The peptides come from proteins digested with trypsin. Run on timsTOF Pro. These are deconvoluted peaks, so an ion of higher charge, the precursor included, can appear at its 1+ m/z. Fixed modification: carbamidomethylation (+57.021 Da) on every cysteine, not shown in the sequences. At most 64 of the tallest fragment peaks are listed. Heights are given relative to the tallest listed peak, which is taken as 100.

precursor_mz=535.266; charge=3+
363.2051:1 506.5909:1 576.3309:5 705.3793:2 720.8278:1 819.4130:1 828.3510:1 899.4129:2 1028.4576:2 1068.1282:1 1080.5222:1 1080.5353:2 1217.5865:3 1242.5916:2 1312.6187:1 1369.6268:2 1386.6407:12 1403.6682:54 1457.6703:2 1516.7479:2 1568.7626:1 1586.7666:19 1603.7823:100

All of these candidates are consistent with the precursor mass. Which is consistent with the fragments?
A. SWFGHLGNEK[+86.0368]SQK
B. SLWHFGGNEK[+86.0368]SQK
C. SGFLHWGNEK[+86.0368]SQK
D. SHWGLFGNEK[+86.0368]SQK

The answer is B, SLWHFGGNEK[+86.0368]SQK. Matching the b and y ions to the spectrum gives 8 for A, 11 for B, 8 for C and 8 for D.

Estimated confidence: probable
Annotated peaks: 576.3309 is y4 | 705.3793 is y5 | 720.8278 is b12-NH3++ | 819.4130 is y6 | 899.4129 is b8 | 1028.4576 is b9 | 1080.5353 is y9 | 1217.5865 is y10 | 1242.5916 is b10 | 1312.6187 is b11-NH3 | 1386.6407 is y11-NH3 | 1403.6682 is y11 | 1457.6703 is b12 | 1516.7479 is y12 | 1603.7823 is precursor